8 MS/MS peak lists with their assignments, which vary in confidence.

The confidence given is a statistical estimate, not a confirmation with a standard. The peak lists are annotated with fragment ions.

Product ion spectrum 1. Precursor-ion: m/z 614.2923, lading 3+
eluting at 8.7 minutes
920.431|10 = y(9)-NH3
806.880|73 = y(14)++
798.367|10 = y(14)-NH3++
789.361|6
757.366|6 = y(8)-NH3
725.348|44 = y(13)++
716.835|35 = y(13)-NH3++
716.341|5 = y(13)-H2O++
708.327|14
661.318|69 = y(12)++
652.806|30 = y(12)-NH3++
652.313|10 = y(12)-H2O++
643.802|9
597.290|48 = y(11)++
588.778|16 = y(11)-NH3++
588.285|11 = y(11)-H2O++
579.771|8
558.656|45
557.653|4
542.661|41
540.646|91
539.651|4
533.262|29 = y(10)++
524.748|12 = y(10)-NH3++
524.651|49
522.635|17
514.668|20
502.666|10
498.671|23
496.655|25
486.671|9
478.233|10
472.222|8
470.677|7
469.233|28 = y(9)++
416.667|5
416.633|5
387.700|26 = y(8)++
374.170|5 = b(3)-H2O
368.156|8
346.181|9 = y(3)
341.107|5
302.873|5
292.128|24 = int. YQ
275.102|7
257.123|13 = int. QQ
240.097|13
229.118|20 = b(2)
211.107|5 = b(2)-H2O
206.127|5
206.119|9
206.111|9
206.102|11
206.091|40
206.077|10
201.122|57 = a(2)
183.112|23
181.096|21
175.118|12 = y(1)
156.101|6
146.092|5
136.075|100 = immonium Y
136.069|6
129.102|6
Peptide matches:
* EVYQQQQYGSGGR[Methyl]GNR (80%)

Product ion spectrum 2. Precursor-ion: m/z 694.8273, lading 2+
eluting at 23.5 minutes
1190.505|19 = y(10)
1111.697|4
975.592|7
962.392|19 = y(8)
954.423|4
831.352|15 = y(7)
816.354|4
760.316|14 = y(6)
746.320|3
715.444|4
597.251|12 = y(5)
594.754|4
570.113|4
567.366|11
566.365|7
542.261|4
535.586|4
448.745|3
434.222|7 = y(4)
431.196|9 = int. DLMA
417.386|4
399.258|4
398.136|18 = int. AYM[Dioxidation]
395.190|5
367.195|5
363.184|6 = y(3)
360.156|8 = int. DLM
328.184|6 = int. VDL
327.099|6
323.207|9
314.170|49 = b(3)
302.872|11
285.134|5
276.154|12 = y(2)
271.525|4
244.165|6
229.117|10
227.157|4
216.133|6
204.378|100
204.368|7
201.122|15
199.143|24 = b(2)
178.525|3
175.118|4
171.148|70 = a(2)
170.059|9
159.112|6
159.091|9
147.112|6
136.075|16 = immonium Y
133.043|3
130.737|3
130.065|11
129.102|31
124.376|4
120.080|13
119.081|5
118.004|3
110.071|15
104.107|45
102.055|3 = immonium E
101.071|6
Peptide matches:
* VVDLMAYM[Dioxidation]ASKE (90%)
Error: +2.7 ppm

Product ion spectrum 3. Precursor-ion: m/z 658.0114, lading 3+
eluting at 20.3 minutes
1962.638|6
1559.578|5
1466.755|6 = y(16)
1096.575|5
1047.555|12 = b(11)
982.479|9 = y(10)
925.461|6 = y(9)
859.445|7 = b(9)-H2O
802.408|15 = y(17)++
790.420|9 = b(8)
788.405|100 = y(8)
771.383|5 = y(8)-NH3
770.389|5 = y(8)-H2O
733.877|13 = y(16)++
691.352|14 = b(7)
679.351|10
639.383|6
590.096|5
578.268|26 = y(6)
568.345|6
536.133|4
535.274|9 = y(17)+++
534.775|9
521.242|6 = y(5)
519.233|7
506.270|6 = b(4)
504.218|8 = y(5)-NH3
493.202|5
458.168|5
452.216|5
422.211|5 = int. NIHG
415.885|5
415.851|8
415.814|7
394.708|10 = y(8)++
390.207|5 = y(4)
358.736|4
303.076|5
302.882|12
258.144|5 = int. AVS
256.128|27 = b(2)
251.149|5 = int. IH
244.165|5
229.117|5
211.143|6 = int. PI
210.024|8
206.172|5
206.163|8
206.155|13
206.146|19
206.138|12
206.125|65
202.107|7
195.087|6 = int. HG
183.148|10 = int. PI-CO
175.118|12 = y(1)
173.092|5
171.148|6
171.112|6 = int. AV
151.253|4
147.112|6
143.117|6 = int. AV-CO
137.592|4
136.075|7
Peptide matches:
* [Acetyl]-VNIHGGAVSLGHPIGMSGAR (85%)
Error: +0.8 ppm; Source protein: Acetyl-CoA acetyltransferase, mitochondrial (Acat1, Q8QZT1); Protein positions: 371-390

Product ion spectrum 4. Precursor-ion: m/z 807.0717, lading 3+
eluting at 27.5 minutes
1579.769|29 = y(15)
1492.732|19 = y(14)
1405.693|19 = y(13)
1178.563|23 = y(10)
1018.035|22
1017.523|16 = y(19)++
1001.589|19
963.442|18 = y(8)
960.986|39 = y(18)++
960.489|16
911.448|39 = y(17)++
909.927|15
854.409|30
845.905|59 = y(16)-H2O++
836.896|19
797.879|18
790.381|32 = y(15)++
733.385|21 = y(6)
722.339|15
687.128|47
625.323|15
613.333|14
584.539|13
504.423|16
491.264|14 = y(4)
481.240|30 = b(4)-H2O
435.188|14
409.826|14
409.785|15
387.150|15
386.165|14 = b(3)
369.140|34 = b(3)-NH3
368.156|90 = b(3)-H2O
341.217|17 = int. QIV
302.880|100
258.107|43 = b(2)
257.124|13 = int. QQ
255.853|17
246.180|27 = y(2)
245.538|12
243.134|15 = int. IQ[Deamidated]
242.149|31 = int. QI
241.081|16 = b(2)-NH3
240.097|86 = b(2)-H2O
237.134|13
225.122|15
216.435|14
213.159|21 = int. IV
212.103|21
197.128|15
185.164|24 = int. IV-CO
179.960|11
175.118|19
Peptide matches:
* EQQIVIQ[Deamidated]SSGGLSKDDIENMVK (80%)

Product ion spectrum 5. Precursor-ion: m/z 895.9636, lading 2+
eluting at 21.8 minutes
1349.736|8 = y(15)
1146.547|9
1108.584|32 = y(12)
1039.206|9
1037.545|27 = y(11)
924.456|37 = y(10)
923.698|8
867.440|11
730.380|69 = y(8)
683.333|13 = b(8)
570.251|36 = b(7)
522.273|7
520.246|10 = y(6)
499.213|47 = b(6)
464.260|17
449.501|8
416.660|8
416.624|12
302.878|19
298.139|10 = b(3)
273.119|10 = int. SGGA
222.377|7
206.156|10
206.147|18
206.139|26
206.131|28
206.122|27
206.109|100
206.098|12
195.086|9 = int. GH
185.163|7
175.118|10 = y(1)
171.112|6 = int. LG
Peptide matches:
* TN[Ammonia-loss]VSGGAIALGHPLGGSGSR (40%)

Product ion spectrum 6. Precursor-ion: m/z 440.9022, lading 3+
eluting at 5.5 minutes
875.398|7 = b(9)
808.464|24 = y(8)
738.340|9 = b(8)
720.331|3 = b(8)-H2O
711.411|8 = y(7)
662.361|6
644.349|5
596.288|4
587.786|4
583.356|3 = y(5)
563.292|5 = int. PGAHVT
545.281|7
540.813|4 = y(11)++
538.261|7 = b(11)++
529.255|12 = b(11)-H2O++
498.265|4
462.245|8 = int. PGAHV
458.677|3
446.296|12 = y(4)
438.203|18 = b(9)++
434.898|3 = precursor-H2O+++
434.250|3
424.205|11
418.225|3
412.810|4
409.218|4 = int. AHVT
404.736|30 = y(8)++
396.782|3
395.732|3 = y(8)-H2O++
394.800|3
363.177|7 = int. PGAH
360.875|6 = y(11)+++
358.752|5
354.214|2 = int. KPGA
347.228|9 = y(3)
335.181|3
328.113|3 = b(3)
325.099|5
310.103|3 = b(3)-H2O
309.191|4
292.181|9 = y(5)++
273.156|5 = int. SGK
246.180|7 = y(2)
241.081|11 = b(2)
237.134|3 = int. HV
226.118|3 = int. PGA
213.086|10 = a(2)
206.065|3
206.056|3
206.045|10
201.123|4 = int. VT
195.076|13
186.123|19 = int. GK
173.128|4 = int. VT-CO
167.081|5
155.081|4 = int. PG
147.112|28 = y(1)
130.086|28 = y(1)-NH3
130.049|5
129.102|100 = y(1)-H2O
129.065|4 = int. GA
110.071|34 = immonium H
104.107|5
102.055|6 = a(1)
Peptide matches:
* EE[Dehydrated]SGKPGAHVTVK (55%)
* E[Dehydrated]ESGKPGAHVTVK (35%)
Localization is not certain.
Source protein: Heterogeneous nuclear ribonucleoproteins A2/B1 (Hnrnpa2b1, O88569); Protein positions: 100-112

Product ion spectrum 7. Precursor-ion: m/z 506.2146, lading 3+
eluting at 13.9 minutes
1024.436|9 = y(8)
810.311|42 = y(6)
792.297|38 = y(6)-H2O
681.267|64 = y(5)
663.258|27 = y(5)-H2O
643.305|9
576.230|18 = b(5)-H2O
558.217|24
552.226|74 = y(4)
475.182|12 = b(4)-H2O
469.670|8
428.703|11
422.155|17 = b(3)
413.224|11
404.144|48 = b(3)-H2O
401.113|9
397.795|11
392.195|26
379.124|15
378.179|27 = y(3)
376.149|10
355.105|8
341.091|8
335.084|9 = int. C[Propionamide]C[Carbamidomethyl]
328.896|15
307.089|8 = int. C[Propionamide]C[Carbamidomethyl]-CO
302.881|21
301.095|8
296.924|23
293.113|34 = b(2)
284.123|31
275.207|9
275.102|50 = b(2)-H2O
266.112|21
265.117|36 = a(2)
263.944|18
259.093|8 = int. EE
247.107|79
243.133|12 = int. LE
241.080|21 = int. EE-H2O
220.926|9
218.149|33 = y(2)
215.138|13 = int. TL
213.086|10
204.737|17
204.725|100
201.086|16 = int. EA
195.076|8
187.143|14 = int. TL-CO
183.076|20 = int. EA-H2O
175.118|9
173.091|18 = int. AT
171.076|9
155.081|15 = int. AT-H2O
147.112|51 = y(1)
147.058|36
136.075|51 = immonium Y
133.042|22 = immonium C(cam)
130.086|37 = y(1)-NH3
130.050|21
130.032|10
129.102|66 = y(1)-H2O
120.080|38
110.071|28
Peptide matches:
* EYEATLEEC[Propionamide]C[Carbamidomethyl]AK (90%)
Error: -0.1 ppm; Source protein: Albumin (ALB, P02769); Protein positions: 375-386

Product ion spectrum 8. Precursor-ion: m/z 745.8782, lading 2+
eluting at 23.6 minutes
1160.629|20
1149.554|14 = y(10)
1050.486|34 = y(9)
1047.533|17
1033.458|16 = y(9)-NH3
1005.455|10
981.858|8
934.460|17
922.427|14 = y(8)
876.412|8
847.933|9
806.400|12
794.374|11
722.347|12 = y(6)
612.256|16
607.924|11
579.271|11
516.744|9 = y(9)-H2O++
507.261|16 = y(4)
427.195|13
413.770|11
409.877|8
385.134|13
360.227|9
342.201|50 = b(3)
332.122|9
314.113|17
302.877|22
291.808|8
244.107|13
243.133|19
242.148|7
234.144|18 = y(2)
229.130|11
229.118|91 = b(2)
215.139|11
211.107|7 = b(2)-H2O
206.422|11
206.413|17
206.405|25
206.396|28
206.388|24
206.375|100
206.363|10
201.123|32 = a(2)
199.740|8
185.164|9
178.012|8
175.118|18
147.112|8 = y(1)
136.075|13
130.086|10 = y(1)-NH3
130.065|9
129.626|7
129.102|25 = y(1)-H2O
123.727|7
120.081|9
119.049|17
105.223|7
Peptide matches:
* DLLVQQ[Deamidated]ASQC[Carbamidomethyl]LSK (70%)
* DLLVQQASQ[Deamidated]C[Carbamidomethyl]LSK (15%)
Localization is not certain.
Source protein: Heterogeneous nuclear ribonucleoprotein U-like protein 2 (Hnrnpul2, Q00PI9); Protein positions: 507-519

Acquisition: The sample was taken from Mus musculus. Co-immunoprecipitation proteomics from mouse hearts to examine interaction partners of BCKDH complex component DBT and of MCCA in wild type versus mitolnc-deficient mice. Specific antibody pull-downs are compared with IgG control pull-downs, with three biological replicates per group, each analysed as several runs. The proteins were cleaved with trypsin. Acquisition: HCD on Q Exactive.